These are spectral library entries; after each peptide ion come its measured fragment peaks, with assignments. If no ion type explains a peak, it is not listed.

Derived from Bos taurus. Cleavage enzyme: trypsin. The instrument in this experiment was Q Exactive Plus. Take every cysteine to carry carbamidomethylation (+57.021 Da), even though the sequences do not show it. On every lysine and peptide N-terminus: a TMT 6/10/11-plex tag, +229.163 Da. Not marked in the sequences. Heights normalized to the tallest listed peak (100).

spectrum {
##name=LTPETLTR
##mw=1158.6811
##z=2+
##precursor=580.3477
175.119	100 y1
230.170	87 whole tag
444.301	37 b2
158.092	33 y1-NH3
343.253	31 b1
670.395	24 b4
716.392	22 y6
771.444	22 b5
490.298	22 y4
315.259	21 a1
259.139	18 y2-NH3
112.087	15 imm(R-NH3)
817.439	14 y7
328.150	13 internal TPE
310.139	9 internal TPE-H2O
753.434	9 b5-H2O
884.528	8 b6
571.341	8 parent-H2O^2
276.166	6 y2
642.403	6 a4
699.363	6 y6-NH3
743.450	5 a5
416.306	5 a2
102.055	5 imm(E)
157.107	4 y1-H2O
441.233	3 internal PETL
426.291	3 b2-H2O
389.250	3 y3
856.529	3 a6
372.223	3 y3-NH3
429.196	2 internal TPET
542.282	2 internal PETLT
866.512	2 b6-H2O
473.269	2 y4-NH3
}
How sure: 99%